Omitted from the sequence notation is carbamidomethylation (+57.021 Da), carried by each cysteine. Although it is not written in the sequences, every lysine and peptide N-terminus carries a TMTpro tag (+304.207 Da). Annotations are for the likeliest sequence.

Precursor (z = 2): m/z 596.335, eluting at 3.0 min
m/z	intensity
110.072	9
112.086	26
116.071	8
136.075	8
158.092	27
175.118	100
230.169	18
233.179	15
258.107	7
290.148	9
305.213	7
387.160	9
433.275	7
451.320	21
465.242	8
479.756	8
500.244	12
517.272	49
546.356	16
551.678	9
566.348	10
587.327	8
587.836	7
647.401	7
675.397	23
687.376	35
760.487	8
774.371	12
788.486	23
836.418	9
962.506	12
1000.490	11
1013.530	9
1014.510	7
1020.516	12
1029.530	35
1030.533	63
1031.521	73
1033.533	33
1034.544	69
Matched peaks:
175.118 → y1 +R
290.148 → y2 +D
517.272 → y4 +LN
774.371 → y6 +QE
546.356 → b2 +LQ
675.397 → b3 +E
788.486 → b4 +L
158.092 → y1-NH3
387.160 → y3-NH3
500.244 → y4-NH3
647.401 → a3
760.487 → a4
587.327 → precursor-H2O 2+
112.086 → imm R-NH3
305.213 → whole tag
Peptide call: LQELNDR (99%)
PTMs: only the fixed ones
Calculated mass: 1190.6580 Da
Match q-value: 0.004
Neutral mass: 1190.655 Da
Specificity: one end was not made by the enzyme
Stretches of unproven order: none

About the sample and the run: organism=Homo sapiens. Experimental condition: run type: fraction series; material: spinal cord tissue; extract: high-pH reversed-phase peptide fraction; fraction: 58. The digestion used trypsin. The measurements used Orbitrap Astral as the mass spectrometer and HCD for fragmentation.